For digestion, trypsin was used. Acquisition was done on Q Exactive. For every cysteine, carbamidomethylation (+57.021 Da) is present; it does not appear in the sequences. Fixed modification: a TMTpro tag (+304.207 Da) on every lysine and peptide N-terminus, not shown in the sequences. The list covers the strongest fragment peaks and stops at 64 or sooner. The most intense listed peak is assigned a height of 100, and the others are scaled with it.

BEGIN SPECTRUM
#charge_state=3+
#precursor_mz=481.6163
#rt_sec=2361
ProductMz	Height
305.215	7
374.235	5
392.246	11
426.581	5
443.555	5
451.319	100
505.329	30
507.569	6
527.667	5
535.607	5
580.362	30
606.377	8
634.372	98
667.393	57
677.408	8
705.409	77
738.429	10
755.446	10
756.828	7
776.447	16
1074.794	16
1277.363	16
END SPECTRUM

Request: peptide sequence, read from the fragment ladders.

From precursor m/z 481.6163 and charge 3+, the neutral mass comes to 1441.827 Da.

y ladder from the C-terminus, baseline water + proton = 19.018:
y1 451.319: +432.301 = K(+304.21)
y2 580.362: +129.043 = E
y3 667.393: +87.031 = S
y4 738.429: +71.036 = A
Remainder from the last y ion to MH+: 704.41 = a stretch of undetermined residues

With a proton (1.007) as the starting point, the b ladder from the N-terminus reads:
b1 392.246: +391.239 = S with the terminal +304.21
b2 505.329: +113.083 = L/I
b3 634.372: +129.043 = E
b4 705.409: +71.037 = A
b5 776.447: +71.038 = A
Whole peptide (MH+, less water) minus the last b ion: 648.38 = a stretch of undetermined residues

The match is the peptide SLEAASEK. Its calculated mass is 1441.827 Da. The mass differences alone cannot distinguish L from I.

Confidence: confident
Identified fragments: 305.22 = intact tag; 392.25 = b1; 451.32 = y1; 505.33 = b2; 580.36 = y2; 606.38 = a3; 634.37 = b3; 667.39 = y3; 705.41 = b4; 738.43 = y4; 776.45 = b5